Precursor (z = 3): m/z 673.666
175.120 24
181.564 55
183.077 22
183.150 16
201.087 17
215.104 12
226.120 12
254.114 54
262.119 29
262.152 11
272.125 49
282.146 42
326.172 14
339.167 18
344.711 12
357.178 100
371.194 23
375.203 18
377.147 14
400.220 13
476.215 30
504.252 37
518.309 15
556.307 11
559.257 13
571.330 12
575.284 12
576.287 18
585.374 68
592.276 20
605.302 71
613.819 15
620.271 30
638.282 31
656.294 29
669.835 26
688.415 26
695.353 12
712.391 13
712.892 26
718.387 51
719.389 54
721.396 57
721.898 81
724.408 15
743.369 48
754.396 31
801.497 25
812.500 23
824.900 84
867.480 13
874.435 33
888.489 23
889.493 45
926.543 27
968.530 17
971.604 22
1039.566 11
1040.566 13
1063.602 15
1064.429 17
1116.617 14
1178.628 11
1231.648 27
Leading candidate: [Acetyl]-ASAVYFC[Carbamidomethyl]DHNGK[Acetyl]PLLSR (prob. 99%)
Modified residues: acetylation on the N-terminus, carbamidomethylation on C7 and acetylation on K12
Explained intensity: 29%
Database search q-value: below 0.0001
Order not shown by the fragments: A1-S2, G11-K12, P13-L15
Peak labels: [(175.120, "y1"), (183.077, "b2-H2O"), (201.087, "b2"), (254.114, "b3-H2O"), (262.152, "y2"), (272.125, "b3"), (371.194, "b4"), (585.374, "y5"), (669.835, "y11++"), (743.369, "y12++"), (812.500, "y7"), (824.900, "y13++"), (874.435, "y14++"), (926.543, "y8"), (1063.602, "y9"), (1178.628, "y10")]

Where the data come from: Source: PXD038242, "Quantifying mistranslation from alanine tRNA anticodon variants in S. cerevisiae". Sampled organism(s): Saccharomyces cerevisiae. Sample conditions: material: cells; medium: medium lacking leucine and uracil. Protease used: trypsin. Acquisition: HCD on Orbitrap Eclipse.